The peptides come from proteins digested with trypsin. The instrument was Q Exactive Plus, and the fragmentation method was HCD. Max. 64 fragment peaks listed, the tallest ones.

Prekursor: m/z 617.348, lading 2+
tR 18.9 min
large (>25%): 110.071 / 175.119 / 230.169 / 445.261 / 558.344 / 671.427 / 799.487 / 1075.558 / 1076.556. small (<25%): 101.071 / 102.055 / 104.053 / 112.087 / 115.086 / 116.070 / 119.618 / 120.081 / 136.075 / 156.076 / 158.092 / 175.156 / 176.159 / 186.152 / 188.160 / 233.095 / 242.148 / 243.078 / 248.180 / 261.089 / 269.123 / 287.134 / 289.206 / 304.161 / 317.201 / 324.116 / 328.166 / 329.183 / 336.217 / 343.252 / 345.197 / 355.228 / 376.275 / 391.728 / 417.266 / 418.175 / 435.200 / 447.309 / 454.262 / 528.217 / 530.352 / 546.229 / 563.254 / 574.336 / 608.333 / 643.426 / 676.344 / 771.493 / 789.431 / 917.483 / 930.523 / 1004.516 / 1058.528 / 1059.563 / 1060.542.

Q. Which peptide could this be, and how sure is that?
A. [TMT6plex]-SQLLQMER [confident]

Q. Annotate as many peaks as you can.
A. imm(Q) 101.071, imm(E) 102.055, imm(M) 104.053, imm(R-NH3) 112.087, y1-NH3+ 158.092, y1+ 175.119, cleaved tag 230.169, internal ME-CO 233.095, internal QL 242.148, internal ME-H2O 243.078, internal ME 261.089, y2-NH3+ 287.134, a1+ 289.206, y2+ 304.161, b1+ 317.201, a2+ 417.266, y3-NH3+ 418.175, y3+ 435.200, b2+ 445.261, a3+ 530.352, y4-NH3+ 546.229, b3+ 558.344, y4+ 563.254, precursor-H2O++ 608.333, b4+ 671.427, y5+ 676.344, a5+ 771.493, y6+ 789.431, b5+ 799.487, y7+ 917.483, b6+ 930.523, b7+ 1059.563

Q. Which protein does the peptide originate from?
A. Mitotic spindle assembly checkpoint protein MAD1 (MAD1L1, A0A8V0ZC99), residues 85 to 92.

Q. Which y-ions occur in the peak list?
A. y1, y2, y3, y4, y5, y6 and y7.

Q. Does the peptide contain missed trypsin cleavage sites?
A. Zero.